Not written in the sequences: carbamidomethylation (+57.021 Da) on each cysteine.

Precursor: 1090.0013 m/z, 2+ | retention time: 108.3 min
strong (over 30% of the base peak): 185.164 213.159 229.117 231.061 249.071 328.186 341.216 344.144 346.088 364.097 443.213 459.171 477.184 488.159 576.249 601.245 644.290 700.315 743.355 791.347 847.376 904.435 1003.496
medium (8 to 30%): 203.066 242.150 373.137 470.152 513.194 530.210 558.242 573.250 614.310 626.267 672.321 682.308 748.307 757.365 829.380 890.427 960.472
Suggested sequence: AADDDIVFIEDSAGAIVIDDD
Conf.: 0.99
Also possible: n/a
Modified residues: none | Calculated monoisotopic mass: 2177.9852 Da | Mass error: +1.3 ppm | Intensity explained: 77% | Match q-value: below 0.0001 | From protein: Ubiquitin-activating enzyme E1-like (SMACR_07257, A0A8S8ZMW9) | Protein positions: 640-660 | Protein's organism: Sordaria macrospora | Stretches of unproven order: A1-D4, E10-I16
Assigned peaks:
* 249.071 = y2
* 364.097 = y3
* 477.184 = y4
* 576.249 = y5
* 373.137 = b4
* 488.159 = b5
* 601.245 = b6
* 700.315 = b7
* 847.376 = b8
* 960.472 = b9
* 231.061 = y2-H2O
* 346.088 = y3-H2O
* 459.171 = y4-H2O
* 558.242 = y5-H2O
* 470.152 = b5-H2O
* 682.308 = b7-H2O
* 829.380 = b8-H2O
* 573.250 = a6
* 672.321 = a7
* 185.164 = internal IV-CO
* 203.066 = internal DS
* 213.159 = internal IV
* 229.117 = internal DI
* 242.150 = internal GAI
* 328.186 = internal DIV
* 341.216 = internal GAIV
* 344.144 = internal DDI
* 443.213 = internal DDIV

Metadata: The sample is from Sordaria macrospora. Experimental condition: strain: R19027 (wild type); genotype: wild type; genome: PRJNA391581; material: mycelium; time: 7 days; medium: BMM liquid medium; method: trypsin digestion, pH 8. The enzyme used for digestion was trypsin.